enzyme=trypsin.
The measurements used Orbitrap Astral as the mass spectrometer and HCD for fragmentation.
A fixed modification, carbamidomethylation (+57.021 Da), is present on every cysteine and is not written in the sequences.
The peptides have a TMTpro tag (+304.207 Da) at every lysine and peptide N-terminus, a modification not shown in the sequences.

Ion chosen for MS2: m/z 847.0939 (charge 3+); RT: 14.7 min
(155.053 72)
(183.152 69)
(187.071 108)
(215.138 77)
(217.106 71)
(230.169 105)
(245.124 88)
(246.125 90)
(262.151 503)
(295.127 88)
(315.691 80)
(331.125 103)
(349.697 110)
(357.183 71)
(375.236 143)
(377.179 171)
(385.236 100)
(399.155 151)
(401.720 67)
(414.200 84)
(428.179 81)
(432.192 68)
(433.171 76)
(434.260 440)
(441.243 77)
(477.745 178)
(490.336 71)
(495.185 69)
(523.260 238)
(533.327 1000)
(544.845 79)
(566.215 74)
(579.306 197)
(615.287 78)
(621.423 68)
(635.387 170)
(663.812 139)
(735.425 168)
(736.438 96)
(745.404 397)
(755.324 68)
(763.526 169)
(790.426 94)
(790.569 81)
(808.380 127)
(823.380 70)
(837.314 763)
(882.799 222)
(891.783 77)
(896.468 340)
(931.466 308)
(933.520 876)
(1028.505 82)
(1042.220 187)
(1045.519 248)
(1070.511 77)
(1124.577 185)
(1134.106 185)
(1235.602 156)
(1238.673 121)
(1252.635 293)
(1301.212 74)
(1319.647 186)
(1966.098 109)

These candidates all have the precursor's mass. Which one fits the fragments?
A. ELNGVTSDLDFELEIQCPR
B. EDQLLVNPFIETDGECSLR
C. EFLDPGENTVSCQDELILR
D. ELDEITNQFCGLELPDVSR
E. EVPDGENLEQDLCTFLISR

E: EVPDGENLEQDLCTFLISR. In terms of matched b and y ions, the counts are 1 for A, 4 for B, 1 for C, 2 for D and 12 for E.

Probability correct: 0.99
Peak assignments: 245.124 y2-NH3, 262.151 y2, 375.236 y3, 399.155 PDGE internal, 414.200 GENL internal, 434.260 b1, 533.327 b2, 635.387 y5, 736.438 y6, 745.404 b4, 896.468 y7, 931.466 b6, 1045.519 b7, 1124.577 y9, 1235.602 y10-NH3, 1252.635 y10